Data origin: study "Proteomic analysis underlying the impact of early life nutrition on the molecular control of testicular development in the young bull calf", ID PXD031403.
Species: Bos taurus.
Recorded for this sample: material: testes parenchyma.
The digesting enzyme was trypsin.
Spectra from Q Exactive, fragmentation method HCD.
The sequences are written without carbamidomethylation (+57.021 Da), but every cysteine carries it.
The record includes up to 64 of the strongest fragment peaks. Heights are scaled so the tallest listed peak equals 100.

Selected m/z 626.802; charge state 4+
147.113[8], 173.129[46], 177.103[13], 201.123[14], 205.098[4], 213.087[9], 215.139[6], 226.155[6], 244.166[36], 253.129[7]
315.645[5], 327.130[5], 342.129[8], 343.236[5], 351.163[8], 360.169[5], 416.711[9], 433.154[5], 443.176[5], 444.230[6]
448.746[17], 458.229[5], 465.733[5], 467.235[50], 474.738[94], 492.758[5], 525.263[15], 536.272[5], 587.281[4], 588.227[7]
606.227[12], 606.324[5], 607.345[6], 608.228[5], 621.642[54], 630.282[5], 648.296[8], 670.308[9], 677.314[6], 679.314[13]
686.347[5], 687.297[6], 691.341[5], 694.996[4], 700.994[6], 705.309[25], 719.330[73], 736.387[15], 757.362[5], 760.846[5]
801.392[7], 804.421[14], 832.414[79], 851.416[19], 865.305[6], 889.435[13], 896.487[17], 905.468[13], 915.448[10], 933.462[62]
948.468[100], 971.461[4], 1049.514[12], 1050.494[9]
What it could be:
#1 TVGFGTNNAEHIAYLEHNPYEK (0.90)
Chemical formula: C112H162N30O36; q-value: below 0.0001; Order not fixed by the main ion series: T1-V2, G3-F4, G5-T6, N7-N18, P19-E21
Peak assignments:
mz,ion
147.11,y_1
173.13,a_2
201.12,b_2
444.23,b_5-H2O
536.27,y_4
648.30,b_13-NH3^2+
971.46,y_16^2+
1050.49,y_18^2+